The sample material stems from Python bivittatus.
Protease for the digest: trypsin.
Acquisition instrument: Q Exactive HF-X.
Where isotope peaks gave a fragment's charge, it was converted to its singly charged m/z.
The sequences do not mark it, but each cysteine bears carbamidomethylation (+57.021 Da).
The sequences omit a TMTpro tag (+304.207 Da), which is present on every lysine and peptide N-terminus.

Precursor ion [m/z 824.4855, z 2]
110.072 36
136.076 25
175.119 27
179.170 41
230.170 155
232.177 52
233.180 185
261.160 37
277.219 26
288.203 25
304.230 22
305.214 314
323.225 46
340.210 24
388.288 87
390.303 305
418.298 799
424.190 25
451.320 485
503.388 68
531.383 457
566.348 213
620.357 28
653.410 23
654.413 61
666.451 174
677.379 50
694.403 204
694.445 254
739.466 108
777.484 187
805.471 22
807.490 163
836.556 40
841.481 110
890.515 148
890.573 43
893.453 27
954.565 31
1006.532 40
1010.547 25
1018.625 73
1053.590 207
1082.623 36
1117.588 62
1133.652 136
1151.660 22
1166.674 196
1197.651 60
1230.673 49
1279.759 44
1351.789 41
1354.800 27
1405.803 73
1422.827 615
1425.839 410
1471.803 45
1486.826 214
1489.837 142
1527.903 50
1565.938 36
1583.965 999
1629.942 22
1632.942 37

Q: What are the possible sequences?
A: IIYM(ox)IQDK [0.99]

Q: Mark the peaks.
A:
m/z 451.32: y1 +K
m/z 566.35: y2 +D
m/z 694.40: y3 +Q
m/z 807.49: y4 +I
m/z 1117.59: y6 +YM(ox)
m/z 1230.67: y7 +I
m/z 418.30: b1 +I
m/z 531.38: b2 +I
m/z 694.45: b3 +Y
m/z 841.48: b4 +M(ox)
m/z 954.57: b5 +I
m/z 1082.62: b6 +Q
m/z 1197.65: b7 +D
m/z 677.38: y3-NH3
m/z 1053.59: y6-CH4SO
m/z 1166.67: y7-CH4SO
m/z 777.48: b4-CH4SO
m/z 890.57: b5-CH4SO
m/z 1018.63: b6-CH4SO
m/z 1133.65: b7-CH4SO
m/z 390.30: a1
m/z 503.39: a2
m/z 666.45: a3
m/z 424.19: internal IYM(ox)
m/z 136.08: imm(Y)
m/z 305.21: tag ion

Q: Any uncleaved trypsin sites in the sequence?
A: None were missed.

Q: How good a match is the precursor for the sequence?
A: Referenced to the computed m/z of 824.4854, the error is +0.1 ppm.

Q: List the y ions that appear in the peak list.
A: y1, y2, y3, y4, y6 and y7.

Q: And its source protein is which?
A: Cell surface glycoprotein MUC18 (MCAM, A0A9F2WK63), residues 43 to 50.